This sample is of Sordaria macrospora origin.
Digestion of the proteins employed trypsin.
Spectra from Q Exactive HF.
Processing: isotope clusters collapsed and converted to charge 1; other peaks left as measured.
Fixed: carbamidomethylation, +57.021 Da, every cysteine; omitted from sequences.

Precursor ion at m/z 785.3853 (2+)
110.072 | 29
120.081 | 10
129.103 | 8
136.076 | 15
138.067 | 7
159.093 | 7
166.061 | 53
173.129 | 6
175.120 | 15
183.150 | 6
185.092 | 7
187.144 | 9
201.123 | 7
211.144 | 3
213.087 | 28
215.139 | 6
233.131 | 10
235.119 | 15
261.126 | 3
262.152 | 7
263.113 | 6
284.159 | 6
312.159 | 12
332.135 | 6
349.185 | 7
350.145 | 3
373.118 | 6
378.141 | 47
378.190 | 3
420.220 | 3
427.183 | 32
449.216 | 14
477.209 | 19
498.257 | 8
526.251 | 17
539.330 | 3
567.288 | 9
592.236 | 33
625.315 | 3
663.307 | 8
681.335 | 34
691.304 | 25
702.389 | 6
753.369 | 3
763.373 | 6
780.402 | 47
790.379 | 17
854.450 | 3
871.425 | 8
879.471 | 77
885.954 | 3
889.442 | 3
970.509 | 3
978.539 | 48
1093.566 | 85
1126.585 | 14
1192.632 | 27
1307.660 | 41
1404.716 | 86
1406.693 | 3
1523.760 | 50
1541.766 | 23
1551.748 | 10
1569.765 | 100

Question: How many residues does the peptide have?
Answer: 14 residues long.

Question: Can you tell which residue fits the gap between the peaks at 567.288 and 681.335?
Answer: The interval measures 114.047 and matches asparagine (N), residue mass 114.043.

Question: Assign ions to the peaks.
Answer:
- y1, 175.120
- y2, 262.152
- y3, 349.185
- y4, 420.220
- y5, 567.288
- y6, 681.335
- y7, 780.402
- y8, 879.471
- y9, 978.539
- y10, 1093.566
- y11, 1192.632
- y12, 1307.660
- y13, 1404.716
- b1, 166.061
- b2, 263.113
- b3, 378.141
- b4, 477.209
- b5, 592.236
- b6, 691.304
- b7, 790.379
- b8, 889.442
- y7-NH3, 763.373
- b8-H2O, 871.425
- a1, 138.067
- a2, 235.119
- a3, 350.145
- a4, 449.216
- a6, 663.307
- prec, 1569.765
- PD-CO internal, 185.092
- PD internal, 213.087
- PDVD internal, 427.183
- PDVDV internal, 526.251
- immonium H, 110.072
- immonium F, 120.081

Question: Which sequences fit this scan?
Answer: (fo)-HPDVDVVVNFASSR (high, 90%)

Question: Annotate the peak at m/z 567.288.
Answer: m/z 567.288 is y5: the last 5 residues (FASSR), charge 1+.